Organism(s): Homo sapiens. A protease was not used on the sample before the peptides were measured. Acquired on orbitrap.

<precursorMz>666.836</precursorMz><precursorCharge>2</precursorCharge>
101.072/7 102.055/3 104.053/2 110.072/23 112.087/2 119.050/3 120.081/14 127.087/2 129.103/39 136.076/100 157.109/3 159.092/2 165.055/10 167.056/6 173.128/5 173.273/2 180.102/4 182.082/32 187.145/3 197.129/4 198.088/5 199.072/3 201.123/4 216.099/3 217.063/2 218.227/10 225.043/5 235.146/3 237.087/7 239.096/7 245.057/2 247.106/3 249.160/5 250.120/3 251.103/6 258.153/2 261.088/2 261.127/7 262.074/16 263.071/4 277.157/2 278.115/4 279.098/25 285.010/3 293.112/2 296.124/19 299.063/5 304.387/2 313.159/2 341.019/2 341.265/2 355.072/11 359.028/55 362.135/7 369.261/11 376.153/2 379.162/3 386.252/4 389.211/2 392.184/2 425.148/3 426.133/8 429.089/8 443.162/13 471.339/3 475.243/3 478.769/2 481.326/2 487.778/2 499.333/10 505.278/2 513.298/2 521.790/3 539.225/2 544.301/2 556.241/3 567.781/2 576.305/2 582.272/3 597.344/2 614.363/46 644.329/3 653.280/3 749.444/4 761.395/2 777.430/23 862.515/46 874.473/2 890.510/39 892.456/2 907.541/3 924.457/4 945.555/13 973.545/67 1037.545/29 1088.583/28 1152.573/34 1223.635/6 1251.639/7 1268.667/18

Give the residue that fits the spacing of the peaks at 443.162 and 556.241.
The observed gap, 113.079, agrees with the residue mass of leucine or isoleucine (L/I), 113.084.

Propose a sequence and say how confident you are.
RTKIDYLM[Oxidation]NY, firm, 99%

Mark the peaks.
182.08 is y1+, 296.12 is y2+, 443.16 is y3+, 556.24 is y4+, 258.15 is b2+, 386.25 is b3+, 499.33 is b4+, 614.36 is b5+, 777.43 is b6+, 389.21 is b6++, 890.51 is b7+, 1037.55 is b8+, 576.31 is b9++, 278.12 is y2-H2O+, 279.10 is y2-NH3+, 379.16 is y3-CH4SO+, 425.15 is y3-H2O+, 426.13 is y3-NH3+, 539.23 is y4-NH3+, 481.33 is b4-H2O+, 597.34 is b5-NH3+, 973.55 is b8-CH4SO+, 567.78 is b9-NH3++, 471.34 is a4+, 862.52 is a7+, 392.18 is IDY internal, 104.05 is imm. M, 112.09 is imm. R-NH3, 136.08 is imm. Y

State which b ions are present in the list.
b2, b3, b4, b5, b6, b7, b8 and b9.

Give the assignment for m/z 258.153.
At m/z 258.153 the ion is b2+, which denotes the first 2 residues (RT), charge 1+.

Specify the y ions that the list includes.
y1, y2, y3 and y4.

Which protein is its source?
Phospholipid-transporting ATPase IC (ATP8B1, O43520), residues 330 to 339.